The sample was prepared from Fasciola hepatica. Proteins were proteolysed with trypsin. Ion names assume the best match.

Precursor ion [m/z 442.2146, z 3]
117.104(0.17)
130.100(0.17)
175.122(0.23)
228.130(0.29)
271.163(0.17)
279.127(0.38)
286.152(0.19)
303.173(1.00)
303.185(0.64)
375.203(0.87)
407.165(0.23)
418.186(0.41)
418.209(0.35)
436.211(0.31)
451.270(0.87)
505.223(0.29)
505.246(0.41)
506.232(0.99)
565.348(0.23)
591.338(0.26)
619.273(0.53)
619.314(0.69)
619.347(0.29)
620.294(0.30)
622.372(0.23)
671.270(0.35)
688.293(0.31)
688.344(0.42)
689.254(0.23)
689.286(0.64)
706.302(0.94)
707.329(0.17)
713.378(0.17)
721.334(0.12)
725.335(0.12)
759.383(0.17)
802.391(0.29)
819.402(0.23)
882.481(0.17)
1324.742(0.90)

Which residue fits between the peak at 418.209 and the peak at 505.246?
The match is serine (S): gap 87.037, residue mass 87.032.

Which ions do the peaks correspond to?
| m/z | ion |
|---|---|
| 175.122 | y1 |
| 303.173 | y2 |
| 418.209 | y3 |
| 505.246 | y4 |
| 619.273 | y5 |
| 706.302 | y6 |
| 819.402 | y7 |
| 228.130 | b2 |
| 375.203 | b3 |
| 286.152 | y2-17 |
| 688.293 | y6-18 |
| 689.286 | y6-17 |
| 688.344 | b6-18 |
| 802.391 | b7-18 |
| 436.211 | precursor-18(3+) |

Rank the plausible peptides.
VQFMLSNSDQR
Confidence: 0.99

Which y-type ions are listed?
y1, y2, y3, y4, y5, y6 and y7.